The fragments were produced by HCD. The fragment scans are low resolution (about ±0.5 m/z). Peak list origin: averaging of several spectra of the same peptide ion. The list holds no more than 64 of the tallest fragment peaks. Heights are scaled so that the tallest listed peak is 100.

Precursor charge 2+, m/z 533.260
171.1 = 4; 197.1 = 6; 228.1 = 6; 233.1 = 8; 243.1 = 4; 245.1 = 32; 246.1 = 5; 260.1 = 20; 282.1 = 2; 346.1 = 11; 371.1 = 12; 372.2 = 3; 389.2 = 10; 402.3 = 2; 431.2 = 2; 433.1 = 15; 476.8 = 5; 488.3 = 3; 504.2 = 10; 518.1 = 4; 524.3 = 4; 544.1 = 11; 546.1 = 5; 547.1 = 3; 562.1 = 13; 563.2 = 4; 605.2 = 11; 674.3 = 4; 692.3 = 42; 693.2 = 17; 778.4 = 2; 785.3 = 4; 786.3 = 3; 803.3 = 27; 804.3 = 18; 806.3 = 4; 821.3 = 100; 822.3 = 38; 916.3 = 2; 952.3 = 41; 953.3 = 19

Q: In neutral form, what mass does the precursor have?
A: First m/z − 1.00728, then × 2: 1064.505 Da.

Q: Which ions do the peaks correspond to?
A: y2 260.1, y3 389.2, y4 504.2, y5 605.2, y6 692.3, y7 821.3, y8 952.3, y8(2+) 476.8, b2 245.1, b5 562.1, b7 806.3, y2-NH3 243.1, y3-H2O 371.1, y6-H2O 674.3, y7-H2O 803.3, b5-H2O 544.1, a3 346.1, a4 433.1, precursor-H2O(2+) 524.3, b5 13C 563.2, y6 13C 693.2, y7 13C 822.3, y8 13C 953.3

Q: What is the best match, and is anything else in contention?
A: LMESTDEIK
Match confidence: 99%

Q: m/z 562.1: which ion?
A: mz=562.1; ion=b5; description=the first 5 residues (LMEST), charge 1+

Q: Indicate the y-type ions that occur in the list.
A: y2, y3, y4, y5, y6, y7 and y8.

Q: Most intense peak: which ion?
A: The peak at m/z 821.3 is y7: the last 7 residues (ESTDEIK), charge 1+.

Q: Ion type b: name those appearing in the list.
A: b2, b5 and b7.